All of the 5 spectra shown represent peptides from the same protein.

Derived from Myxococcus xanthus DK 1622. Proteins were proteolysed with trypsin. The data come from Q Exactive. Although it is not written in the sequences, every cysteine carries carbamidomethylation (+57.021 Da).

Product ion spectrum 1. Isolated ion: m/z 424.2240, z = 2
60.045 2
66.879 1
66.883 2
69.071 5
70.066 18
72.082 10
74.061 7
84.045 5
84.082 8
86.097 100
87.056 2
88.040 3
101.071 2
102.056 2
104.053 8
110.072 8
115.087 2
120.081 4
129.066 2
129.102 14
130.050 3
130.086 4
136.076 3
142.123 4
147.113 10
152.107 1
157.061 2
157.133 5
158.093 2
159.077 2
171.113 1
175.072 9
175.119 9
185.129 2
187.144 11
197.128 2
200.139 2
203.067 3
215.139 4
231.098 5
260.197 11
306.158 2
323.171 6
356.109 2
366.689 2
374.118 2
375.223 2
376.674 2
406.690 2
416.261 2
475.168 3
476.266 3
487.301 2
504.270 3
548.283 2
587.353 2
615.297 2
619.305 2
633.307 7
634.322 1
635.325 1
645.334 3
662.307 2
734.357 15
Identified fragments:
* 147.113 = y1 +K
* 260.197 = y2 +L
* 375.223 = y3 +D
* 504.270 = y4 +E
* 633.307 = y5 +E
* 734.357 = y6 +T
* 215.139 = b2 +IT
* 129.102 = y1-H2O
* 130.086 = y1-NH3
* 615.297 = y5-H2O
* 197.128 = b2-H2O
* 187.144 = a2
* 231.098 = int TE
* 356.109 = int EED-H2O
* 374.118 = int EED
* 475.168 = int TEED
* 74.061 = imm T
* 84.045 = imm E-H2O
* 84.082 = imm K-NH3
* 86.097 = imm L/I
* 88.040 = imm D
* 102.056 = imm E
Rank 1: ITEEDLK
Posterior probability: 0.99

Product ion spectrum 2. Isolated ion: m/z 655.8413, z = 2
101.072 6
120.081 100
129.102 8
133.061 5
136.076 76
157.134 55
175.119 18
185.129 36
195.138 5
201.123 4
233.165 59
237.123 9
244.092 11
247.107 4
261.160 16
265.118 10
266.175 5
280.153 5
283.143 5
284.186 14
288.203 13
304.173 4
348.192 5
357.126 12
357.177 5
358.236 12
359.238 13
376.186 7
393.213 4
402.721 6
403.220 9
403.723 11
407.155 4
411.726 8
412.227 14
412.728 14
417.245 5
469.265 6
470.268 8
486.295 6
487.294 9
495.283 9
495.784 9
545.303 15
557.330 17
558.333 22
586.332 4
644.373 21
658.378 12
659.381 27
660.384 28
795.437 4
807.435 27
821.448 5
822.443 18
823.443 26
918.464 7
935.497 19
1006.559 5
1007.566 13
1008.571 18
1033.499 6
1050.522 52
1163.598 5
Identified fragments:
* 175.119 = y1 +R
* 288.203 = y2 +L
* 417.245 = y3 +E
* 545.303 = y4 +Q
* 644.373 = y5 +V
* 807.435 = y6 +Y
* 935.497 = y7 +Q
* 1050.522 = y8 +D
* 1163.598 = y9 +L
* 261.160 = b2 +FL
* 376.186 = b3 +D
* 918.464 = y7-NH3
* 1033.499 = y8-NH3
* 233.165 = a2
* 348.192 = a3
* 244.092 = int DQ
* 357.177 = int LDQ
* 407.155 = int DQY
* 101.072 = imm Q
* 120.081 = imm F
* 136.076 = imm Y
Rank 1: FLDQYVQELR
Posterior probability: 0.99

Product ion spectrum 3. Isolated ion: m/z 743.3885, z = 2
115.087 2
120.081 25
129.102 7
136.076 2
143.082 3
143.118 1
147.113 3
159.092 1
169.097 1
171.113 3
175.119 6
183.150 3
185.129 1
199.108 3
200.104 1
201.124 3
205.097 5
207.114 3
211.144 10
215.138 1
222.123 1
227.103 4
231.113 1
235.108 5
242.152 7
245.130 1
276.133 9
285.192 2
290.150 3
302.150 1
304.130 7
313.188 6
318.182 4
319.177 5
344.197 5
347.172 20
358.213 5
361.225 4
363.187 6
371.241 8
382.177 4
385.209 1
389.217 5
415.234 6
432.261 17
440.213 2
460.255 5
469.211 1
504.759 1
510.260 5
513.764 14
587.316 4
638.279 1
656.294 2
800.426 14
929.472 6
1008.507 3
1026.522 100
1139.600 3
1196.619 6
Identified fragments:
* 175.119 = y1 +R
* 371.241 = y3 +PV
* 587.316 = y5 +SE
* 800.426 = y8 +GGV
* 929.472 = y9 +E
* 1026.522 = y10 +P
* 513.764 = y10(2+)
* 1139.600 = y11 +L
* 1196.619 = y12 +G
* 143.082 = b2 +AA
* 290.150 = b3 +F
* 347.172 = b4 +G
* 460.255 = b5 +L
* 1008.507 = y10-H2O
* 504.759 = y10-H2O(2+)
* 115.087 = a2
* 319.177 = a4
* 432.261 = a5
* 143.118 = int GL-CO
* 171.113 = int GL
* 183.150 = int LP-CO
* 199.108 = int PE-CO
* 205.097 = int FG
* 211.144 = int LP
* 227.103 = int PE
* 276.133 = int AFG
* 318.182 = int FGL
* 389.217 = int AFGL
* 415.234 = int FGLP
* 440.213 = int PEGGV
* 120.081 = imm F
Rank 1: AAFGLPEGGVSEPVR
Posterior probability: 0.99

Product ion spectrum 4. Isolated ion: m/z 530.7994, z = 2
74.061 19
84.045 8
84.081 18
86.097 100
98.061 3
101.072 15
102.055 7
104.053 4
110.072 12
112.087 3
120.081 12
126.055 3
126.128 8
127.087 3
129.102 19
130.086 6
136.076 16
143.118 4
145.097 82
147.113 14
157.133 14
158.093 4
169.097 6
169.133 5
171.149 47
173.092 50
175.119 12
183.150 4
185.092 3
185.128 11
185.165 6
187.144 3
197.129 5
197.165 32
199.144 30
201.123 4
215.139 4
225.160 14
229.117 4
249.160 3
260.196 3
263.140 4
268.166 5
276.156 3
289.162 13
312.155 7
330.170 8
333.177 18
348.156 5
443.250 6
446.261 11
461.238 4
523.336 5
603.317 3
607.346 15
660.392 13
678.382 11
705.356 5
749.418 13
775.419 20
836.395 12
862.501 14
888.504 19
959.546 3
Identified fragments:
* 147.113 = y1 +K
* 276.156 = y2 +E
* 333.177 = y3 +G
* 446.261 = y4 +I
* 660.392 = y6 +TL
* 775.419 = y7 +D
* 888.504 = y8 +L
* 959.546 = y9 +A
* 173.092 = b2 +TA
* 129.102 = y1-H2O
* 130.086 = y1-NH3
* 268.166 = b3-H2O
* 74.061 = a1
* 145.097 = a2
* 157.133 = int AL-CO
* 185.128 = int AL
* 187.144 = int TL-CO
* 197.129 = int TL-H2O
* 201.123 = int LD-CO
* 215.139 = int TL
* 229.117 = int LD
* 443.250 = int LDTL
* 84.045 = imm E-H2O
* 84.081 = imm K-NH3
* 86.097 = imm L/I
* 102.055 = imm E
Rank 1: TALDTLIGEK
Posterior probability: 0.99

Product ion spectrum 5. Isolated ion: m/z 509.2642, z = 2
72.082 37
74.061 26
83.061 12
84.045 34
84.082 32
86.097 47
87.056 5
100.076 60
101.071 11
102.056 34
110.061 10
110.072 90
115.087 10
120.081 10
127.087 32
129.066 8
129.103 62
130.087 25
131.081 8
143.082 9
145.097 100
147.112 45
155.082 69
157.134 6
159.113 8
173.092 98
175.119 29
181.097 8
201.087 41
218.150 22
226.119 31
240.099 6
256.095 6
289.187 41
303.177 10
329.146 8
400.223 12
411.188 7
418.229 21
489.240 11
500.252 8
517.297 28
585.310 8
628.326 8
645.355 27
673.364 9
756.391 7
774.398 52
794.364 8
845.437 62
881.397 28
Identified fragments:
* 147.112 = y1 +K
* 218.150 = y2 +A
* 289.187 = y3 +A
* 418.229 = y4 +E
* 517.297 = y5 +V
* 645.355 = y6 +Q
* 774.398 = y7 +E
* 845.437 = y8 +A
* 173.092 = b2 +AT
* 129.103 = y1-H2O
* 130.087 = y1-NH3
* 400.223 = y4-H2O
* 628.326 = y6-NH3
* 756.391 = y7-H2O
* 155.082 = b2-H2O
* 226.119 = b3-H2O
* 145.097 = a2
* 115.087 = int AA-CO
* 143.082 = int AA
* 201.087 = int AE
* 329.146 = int AEQ
* 72.082 = imm V
* 74.061 = imm T
* 84.045 = imm E-H2O
* 84.082 = imm K-NH3
* 101.071 = imm Q
* 102.056 = imm E
Rank 1: ATAEQVEAAK
Posterior probability: 0.99

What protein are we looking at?
Peptidylprolyl cis-trans isomerase (MXAN_0468, Q1DF35).

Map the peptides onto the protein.
TALDTLIGEK (74-83), ITEEDLK (158-164), ATAEQVEAAK (193-202), AAFGLPEGGVSEPVR (253-267), FLDQYVQELR (307-316).

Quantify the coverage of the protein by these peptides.
16%, that is 52 of 325 residues.